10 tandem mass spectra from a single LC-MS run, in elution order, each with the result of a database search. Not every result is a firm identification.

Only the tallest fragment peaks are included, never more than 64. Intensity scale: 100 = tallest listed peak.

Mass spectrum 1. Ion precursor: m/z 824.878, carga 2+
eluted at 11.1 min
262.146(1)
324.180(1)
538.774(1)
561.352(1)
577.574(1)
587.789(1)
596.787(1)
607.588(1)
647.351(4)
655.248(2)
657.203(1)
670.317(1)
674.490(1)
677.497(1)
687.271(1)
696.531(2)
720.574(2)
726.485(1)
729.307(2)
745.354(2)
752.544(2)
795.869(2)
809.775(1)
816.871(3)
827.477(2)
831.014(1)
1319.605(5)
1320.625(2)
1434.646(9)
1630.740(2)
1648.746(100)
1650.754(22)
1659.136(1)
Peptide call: VDDQDNSLDRTQSR (90%)
Chemical formula: C63H105N23O29
Precursor neutral mass: 1647.741 Da
Marked peaks: 1648.746: p; 1434.646: y(12); 1319.605: y(11); 647.351: y(5); 729.307: b(13)-NH3^2; 745.354: y(6)-NH3; 538.774: y(9)^2; 262.146: y(2); 687.271: b(6)

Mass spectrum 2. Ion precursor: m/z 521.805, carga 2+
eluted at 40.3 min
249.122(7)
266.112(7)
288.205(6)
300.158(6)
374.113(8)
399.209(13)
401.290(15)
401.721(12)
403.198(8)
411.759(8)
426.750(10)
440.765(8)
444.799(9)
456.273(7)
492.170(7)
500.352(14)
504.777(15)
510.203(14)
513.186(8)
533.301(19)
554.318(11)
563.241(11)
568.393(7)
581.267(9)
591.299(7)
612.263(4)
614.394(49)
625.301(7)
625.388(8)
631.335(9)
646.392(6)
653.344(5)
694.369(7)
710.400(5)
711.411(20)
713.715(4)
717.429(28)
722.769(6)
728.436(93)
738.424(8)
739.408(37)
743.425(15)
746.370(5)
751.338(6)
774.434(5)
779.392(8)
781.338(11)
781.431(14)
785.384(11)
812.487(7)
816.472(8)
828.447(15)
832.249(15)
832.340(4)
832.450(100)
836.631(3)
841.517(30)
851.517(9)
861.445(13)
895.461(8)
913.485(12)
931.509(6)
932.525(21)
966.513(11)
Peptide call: SNLNNVLLR (98%)
Chemical formula: C44H79N15O14
Precursor neutral mass: 1041.595 Da
Marked peaks: 728.436: y(6); 614.394: y(5); 841.517: y(7); 711.411: y(6)-NH3; 500.352: y(4); 288.205: y(2)

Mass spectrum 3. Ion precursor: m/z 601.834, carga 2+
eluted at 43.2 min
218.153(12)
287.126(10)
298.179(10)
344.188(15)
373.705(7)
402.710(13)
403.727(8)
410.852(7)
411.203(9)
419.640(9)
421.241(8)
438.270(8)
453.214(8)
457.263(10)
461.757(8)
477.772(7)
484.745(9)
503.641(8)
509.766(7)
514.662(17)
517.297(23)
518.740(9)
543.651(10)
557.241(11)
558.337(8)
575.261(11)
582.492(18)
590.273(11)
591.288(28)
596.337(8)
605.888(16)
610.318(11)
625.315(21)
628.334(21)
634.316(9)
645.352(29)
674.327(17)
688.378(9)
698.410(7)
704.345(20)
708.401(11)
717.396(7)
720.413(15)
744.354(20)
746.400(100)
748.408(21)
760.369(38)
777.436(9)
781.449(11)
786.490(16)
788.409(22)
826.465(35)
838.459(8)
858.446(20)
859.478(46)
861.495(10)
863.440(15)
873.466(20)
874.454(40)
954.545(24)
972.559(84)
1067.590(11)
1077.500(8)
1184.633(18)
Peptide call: TELLTQGLEAK (99%)
Chemical formula: C52H91N13O19
Precursor neutral mass: 1201.653 Da
Marked peaks: 746.400: y(7); 972.559: y(9); 859.478: y(8); 645.352: y(6); 954.545: y(9)-H2O; 517.297: y(5); 628.334: y(6)-NH3; 344.188: b(3); 218.153: y(2); 457.263: b(4); 838.459: b(8)-H2O; 421.241: y(8)-H2O^2; 373.705: y(7)^2

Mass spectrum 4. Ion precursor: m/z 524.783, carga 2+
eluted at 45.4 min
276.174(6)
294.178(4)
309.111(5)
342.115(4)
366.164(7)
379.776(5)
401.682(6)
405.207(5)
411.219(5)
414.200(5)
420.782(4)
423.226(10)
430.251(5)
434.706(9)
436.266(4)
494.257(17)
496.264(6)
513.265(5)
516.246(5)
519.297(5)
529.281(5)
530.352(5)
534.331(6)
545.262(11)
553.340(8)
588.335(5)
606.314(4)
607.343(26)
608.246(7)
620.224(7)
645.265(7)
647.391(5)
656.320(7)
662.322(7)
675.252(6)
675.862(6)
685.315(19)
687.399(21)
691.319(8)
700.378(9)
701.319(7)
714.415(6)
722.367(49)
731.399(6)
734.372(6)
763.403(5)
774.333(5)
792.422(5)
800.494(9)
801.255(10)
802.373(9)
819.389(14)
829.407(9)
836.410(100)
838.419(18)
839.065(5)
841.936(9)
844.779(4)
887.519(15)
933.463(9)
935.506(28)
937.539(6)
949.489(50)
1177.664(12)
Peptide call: VINDLAEFK (99%)
Chemical formula: C48H77N11O15
Precursor neutral mass: 1047.551 Da
Marked peaks: 836.410: y(7); 949.489: y(8); 722.367: y(6); 607.343: y(5); 494.257: y(4); 819.389: y(7)-NH3; 423.226: y(3); 405.207: y(3)-H2O; 294.178: y(2)

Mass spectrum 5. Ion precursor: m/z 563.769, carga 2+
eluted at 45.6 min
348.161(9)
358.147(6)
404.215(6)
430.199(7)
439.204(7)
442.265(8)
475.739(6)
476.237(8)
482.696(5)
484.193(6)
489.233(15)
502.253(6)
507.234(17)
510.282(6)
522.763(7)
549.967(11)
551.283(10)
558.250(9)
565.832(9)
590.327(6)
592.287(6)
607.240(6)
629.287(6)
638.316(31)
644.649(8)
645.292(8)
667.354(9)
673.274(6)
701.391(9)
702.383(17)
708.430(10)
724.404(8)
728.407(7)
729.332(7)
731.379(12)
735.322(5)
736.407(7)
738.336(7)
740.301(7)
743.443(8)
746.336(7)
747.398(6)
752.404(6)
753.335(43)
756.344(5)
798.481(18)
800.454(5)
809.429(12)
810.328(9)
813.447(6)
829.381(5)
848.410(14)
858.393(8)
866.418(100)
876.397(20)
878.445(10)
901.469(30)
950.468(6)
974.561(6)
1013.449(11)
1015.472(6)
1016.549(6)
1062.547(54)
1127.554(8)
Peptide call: LM(ox)LDSFAEGK (99%)
Chemical formula: C49H79N11O17S
Precursor neutral mass: 1125.523 Da
Marked peaks: 866.418: y(8); 753.335: y(7); 638.316: y(6); 507.234: y(9)^2; 489.233: b(4); 848.410: y(8)-H2O; 1013.449: y(9); 551.283: y(5); 558.250: b(5)-H2O; 404.215: y(4); 735.322: y(7)-H2O

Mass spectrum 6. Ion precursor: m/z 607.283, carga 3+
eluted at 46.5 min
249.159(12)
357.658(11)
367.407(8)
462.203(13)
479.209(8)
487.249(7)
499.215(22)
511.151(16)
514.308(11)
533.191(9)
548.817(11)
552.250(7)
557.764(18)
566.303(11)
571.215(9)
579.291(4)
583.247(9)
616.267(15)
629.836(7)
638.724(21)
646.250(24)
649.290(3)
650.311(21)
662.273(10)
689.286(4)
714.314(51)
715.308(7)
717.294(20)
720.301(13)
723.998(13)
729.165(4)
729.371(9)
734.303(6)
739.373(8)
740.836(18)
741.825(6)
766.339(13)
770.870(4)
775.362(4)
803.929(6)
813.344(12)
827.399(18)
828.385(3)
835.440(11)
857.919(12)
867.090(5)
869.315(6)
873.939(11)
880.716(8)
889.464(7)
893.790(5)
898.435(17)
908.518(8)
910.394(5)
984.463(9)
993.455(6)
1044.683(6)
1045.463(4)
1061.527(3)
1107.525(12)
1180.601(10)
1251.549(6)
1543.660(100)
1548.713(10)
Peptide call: YIPSGEQM(ox)AIYDAAM(ox)K (90%)
Chemical formula: C79H122N18O27S2
Precursor neutral mass: 1818.827 Da
Marked peaks: 1543.660: y(14); 714.314: y(6); 646.250: internal PSGEQM(ox); 499.215: internal PSGEQ; 650.311: y(6)-CH4SO; 827.399: y(7); 898.435: y(8); 249.159: a(2); 357.658: y(6)^2; 715.308: y(13)-NH3^2; 487.249: y(5)-CH4SO; 1251.549: b(11)-H2O; 775.362: b(7); 1045.463: y(9)

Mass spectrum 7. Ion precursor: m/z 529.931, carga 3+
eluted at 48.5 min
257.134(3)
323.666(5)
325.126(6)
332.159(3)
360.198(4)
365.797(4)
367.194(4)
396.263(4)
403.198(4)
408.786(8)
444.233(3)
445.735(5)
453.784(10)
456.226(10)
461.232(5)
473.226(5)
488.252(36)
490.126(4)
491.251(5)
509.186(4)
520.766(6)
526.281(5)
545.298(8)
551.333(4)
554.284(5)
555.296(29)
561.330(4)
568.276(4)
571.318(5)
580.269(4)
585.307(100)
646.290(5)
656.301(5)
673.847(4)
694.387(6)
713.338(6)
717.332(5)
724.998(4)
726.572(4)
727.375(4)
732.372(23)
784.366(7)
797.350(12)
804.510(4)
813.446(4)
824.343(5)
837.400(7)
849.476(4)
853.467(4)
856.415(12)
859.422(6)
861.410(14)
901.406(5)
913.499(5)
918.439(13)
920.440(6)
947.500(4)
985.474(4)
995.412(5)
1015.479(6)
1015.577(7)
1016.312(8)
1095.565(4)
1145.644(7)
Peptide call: VIC(cam)TVPGEFPGAGQR (99%)
Chemical formula: C69H110N20O21S
Precursor neutral mass: 1586.771 Da
Marked peaks: 585.307: y(6); 488.252: y(5); 555.296: b(5)-H2O; 732.372: y(7); 861.410: y(8); 918.439: y(9); 856.415: b(8); 456.226: b(4)-H2O; 1015.479: y(10); 901.406: y(9)-NH3; 727.375: b(7); 985.474: b(9)-H2O; 360.198: y(3); 568.276: y(6)-NH3

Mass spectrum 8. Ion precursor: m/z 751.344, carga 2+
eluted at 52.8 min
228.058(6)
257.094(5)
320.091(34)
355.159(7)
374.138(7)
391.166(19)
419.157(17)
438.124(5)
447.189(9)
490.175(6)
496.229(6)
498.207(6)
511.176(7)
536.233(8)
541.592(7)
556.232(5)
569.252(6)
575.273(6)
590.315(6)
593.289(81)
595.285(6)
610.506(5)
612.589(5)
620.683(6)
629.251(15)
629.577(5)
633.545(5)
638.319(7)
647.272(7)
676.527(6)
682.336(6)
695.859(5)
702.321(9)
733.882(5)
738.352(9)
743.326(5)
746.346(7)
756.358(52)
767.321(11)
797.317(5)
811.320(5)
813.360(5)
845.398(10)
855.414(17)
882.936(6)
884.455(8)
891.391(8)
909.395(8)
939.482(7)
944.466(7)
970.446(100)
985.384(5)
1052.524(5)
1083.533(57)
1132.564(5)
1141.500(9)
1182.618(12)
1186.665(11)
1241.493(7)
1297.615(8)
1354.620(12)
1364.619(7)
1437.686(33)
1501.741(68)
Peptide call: M(ox)GDVIDVYPYEGK (99%)
Chemical formula: C67H100N14O23S
Precursor neutral mass: 1500.673 Da
Marked peaks: 970.446: y(8); 593.289: y(5); 1083.533: y(9); 756.358: y(6); 320.091: b(3); 391.166: a(4); 419.157: b(4); 855.414: y(7); 629.251: b(6)-H2O; 1182.618: y(10); 845.398: b(8)-CH4SO; 447.189: internal PYEG; 738.352: y(6)-H2O; 891.391: b(8)-H2O; 909.395: b(8); 1297.615: y(11); 746.346: b(7); 647.272: b(6); 355.159: b(4)-CH4SO; 682.336: b(7)-CH4SO; 575.273: y(5)-H2O

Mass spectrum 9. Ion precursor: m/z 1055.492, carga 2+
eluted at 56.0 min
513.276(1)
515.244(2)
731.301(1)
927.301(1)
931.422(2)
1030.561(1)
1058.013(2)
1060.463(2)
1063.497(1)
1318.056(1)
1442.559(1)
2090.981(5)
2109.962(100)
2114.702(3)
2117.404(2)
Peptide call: (pyro)-QVGNYGESFDRNVGEGSALK (60%) or something else (40%)
Precursor neutral mass: 2108.969 Da
Marked peaks: 1030.561: y(10); 731.301: b(7)

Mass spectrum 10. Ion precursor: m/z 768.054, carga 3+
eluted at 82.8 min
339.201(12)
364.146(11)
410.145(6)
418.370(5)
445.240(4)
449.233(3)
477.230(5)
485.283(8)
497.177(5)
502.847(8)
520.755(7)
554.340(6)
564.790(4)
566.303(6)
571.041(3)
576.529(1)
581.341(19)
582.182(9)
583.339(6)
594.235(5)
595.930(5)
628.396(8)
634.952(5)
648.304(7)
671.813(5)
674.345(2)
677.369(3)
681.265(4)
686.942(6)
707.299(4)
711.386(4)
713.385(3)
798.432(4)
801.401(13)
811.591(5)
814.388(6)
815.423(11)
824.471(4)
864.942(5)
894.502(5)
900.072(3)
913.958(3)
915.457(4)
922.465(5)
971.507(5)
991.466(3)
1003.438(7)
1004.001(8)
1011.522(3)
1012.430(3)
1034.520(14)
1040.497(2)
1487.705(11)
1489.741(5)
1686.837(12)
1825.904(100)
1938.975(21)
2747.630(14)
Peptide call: SFELPQLPYAM(ox)DALEPHISK (90%)
Chemical formula: C105H160N24O32S
Precursor neutral mass: 2301.140 Da
Marked peaks: 1825.904: y(16); 1938.975: y(17); 581.341: y(5); 1034.520: y(18)^2; 339.201: internal LPQ; 1487.705: y(13); 815.423: b(7); 364.146: b(3); 477.230: b(4); 864.942: y(15)^2; 894.502: y(8); 445.240: internal LPYA; 449.233: a(4)

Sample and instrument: The sample was digested using trypsin. The peptides were measured on timsTOF Pro.